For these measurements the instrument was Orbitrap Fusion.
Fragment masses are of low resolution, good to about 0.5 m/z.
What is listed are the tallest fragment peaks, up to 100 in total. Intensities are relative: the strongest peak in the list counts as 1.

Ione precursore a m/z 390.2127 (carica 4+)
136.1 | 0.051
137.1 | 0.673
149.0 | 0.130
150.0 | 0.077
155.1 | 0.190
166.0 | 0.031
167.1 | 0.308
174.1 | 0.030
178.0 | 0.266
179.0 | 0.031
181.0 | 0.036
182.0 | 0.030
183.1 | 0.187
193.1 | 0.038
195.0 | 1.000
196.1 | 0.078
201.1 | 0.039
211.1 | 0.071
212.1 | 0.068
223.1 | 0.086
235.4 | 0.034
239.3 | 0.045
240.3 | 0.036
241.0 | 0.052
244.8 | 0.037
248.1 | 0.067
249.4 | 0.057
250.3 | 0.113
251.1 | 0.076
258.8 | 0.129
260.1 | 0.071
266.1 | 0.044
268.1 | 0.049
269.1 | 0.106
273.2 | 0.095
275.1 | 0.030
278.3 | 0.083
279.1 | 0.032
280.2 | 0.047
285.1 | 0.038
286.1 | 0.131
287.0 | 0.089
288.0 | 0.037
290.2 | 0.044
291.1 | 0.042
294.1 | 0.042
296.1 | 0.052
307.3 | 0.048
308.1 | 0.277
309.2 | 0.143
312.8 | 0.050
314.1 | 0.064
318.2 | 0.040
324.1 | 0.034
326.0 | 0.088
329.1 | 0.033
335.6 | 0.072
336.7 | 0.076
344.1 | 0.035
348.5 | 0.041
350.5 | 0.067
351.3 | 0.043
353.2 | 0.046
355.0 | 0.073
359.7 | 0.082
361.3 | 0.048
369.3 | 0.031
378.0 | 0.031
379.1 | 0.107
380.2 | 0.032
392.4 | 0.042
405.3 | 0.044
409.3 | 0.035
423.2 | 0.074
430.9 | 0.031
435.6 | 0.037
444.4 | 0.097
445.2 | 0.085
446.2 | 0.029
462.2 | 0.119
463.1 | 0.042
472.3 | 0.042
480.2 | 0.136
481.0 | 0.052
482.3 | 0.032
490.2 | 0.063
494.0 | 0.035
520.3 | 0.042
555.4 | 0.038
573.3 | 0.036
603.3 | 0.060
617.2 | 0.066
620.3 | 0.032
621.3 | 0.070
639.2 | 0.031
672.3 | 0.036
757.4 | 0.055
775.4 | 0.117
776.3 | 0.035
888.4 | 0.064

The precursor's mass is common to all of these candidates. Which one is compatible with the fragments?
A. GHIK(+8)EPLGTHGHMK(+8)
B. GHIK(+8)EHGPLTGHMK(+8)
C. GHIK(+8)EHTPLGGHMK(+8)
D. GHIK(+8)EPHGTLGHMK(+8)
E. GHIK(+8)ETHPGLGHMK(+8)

(A)
Matching b and y ions: 24 for A, 17 for B, 18 for C, 18 for D and 17 for E.

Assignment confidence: 99%
Annotation: 137.1: y1-H2O, 155.1: y1, 167.1: a2, 195.0: b2, 223.1: b4++, 269.1: y2-NH3, 286.1: y2, 290.2: b3-H2O, 308.1: b3, 359.7: y6++, 379.1: y7-H2O++ or b11+++, 423.2: y3, 462.2: y4-H2O or b9-H2O++, 480.2: y4, 481.0: y4 M+1, 573.3: b5, 617.2: y5, 775.4: y7, 776.3: y7 M+1, 888.4: y8